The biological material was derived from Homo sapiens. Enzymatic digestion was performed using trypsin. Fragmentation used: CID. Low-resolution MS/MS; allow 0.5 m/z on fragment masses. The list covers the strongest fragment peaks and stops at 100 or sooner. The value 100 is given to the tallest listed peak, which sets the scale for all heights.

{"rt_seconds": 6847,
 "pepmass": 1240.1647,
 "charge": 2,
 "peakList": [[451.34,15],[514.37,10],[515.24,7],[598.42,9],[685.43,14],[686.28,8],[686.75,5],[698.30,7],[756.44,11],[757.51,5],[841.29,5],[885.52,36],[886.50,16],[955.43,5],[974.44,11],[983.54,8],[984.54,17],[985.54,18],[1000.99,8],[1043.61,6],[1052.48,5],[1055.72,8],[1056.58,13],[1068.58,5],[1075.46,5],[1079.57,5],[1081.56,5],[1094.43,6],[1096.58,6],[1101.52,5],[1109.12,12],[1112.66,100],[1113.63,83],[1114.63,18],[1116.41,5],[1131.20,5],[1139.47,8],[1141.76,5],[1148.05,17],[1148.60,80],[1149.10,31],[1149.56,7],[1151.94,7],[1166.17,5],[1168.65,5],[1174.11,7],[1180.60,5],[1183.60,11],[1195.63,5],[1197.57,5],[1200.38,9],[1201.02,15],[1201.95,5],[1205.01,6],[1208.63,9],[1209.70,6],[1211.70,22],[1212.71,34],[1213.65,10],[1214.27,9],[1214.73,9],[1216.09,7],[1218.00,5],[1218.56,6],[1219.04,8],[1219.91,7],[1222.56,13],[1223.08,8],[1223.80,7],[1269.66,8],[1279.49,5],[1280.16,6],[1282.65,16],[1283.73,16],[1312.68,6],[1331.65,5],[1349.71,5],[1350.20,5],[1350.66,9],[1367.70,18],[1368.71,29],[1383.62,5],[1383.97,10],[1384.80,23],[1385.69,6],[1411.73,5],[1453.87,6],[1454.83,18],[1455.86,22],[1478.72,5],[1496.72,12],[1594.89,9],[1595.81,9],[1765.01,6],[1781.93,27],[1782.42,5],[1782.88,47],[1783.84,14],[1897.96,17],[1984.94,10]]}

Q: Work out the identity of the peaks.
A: 451.34 -> y1+ +K[TMTpro], 598.42 -> y2+ +F, 685.43 -> y3+ +S, 756.44 -> y4+ +A, 885.52 -> y5+ +E, 984.54 -> y6+ +V, 1055.72 -> y7+ +A, 1112.66 -> y8+ +G, 1211.70 -> y9+ +V, 1282.65 -> y10+ +A, 1383.97 -> y11+ +T, 1454.83 -> y12+ +A, 1781.93 -> y15+ +PTE, 1148.60 -> y20++, 1183.60 -> y21++ +A, 698.30 -> b7+, 1096.58 -> b11+, 1197.57 -> b12+ +T, 1367.70 -> b14+ +AV, 1594.89 -> b17+ +GAV, 1765.01 -> y15-NH3+, 1079.57 -> b11-NH3+, 1180.60 -> b12-NH3+, 1349.71 -> b14-H2O+, 1068.58 -> a11+, 686.28 -> y3+ 13C, 757.51 -> y4+ 13C, 886.50 -> y5+ 13C, 1113.63 -> y8+ 13C, 1283.73 -> y10+ 13C, 1595.81 -> b17+ 13C

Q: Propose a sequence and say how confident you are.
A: LAPITSDPTEATAVGAVEASFK[TMTpro]
Est. probability: 99%

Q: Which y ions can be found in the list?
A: y1, y2, y3, y4, y5, y6, y7, y8, y9, y10, y11, y12, y15, y20 and y21.

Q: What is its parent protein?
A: Pyruvate kinase PKM (PKM, P14618), residues 401 to 422.

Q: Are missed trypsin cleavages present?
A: No, none.

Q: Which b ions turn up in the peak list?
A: b7, b11, b12, b14 and b17.